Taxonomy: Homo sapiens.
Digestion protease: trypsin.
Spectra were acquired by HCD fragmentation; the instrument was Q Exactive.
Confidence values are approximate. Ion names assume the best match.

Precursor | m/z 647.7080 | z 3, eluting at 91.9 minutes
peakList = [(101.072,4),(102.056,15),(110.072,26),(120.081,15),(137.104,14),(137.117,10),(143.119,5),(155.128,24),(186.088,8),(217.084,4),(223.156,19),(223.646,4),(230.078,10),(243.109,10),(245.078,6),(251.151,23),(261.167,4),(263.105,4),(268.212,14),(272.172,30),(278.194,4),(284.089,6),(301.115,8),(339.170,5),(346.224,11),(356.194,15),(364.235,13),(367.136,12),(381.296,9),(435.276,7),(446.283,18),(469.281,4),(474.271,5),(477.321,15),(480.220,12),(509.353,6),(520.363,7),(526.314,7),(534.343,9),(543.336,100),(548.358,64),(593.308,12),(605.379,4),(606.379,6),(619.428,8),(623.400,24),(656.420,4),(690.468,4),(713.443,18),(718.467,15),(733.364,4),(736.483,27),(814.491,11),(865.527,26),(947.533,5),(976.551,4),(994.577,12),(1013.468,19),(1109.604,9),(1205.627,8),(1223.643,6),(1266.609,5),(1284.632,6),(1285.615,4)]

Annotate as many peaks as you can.
155.13 y1 +K(+8); 268.21 y2 +L; 381.30 y3 +L; 509.35 y4 +Q; 623.40 y5 +N; 736.48 y6 +L; 865.53 y7 +E; 994.58 y8 +E; 1109.60 y9 +D; 1223.64 y10 +N; 251.15 b2 +HI; 364.24 b3 +L; 477.32 b4 +L; 548.36 b5 +A; 718.47 b7 +VA; 947.53 b9 +ND; 474.27 b9^2; 1205.63 b11 +EE; 137.12 y1-H2O; 976.55 y8-H2O; 346.22 b3-H2O; 814.49 b8-H2O; 223.16 a2; 520.36 a5; 690.47 a7; 186.09 internal-AN; 217.08 internal-DE-CO; 230.08 internal-ND; 243.11 internal-NQ; 245.08 internal-DE; 301.12 internal-AND; 356.19 internal-LNQ; 469.28 internal-LNQL; 101.07 Q immonium; 102.06 E immonium; 110.07 H immonium

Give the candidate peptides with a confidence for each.
HILLAVANDEELNQLLK(+8)
Estimated confidence: fairly high
Other candidates: none

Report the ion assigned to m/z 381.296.
Assignment for m/z 381.296: y3, i.e. the last 3 residues (LLK), charge 1+.

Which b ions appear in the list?
b2, b3, b4, b5, b7, b9 and b11.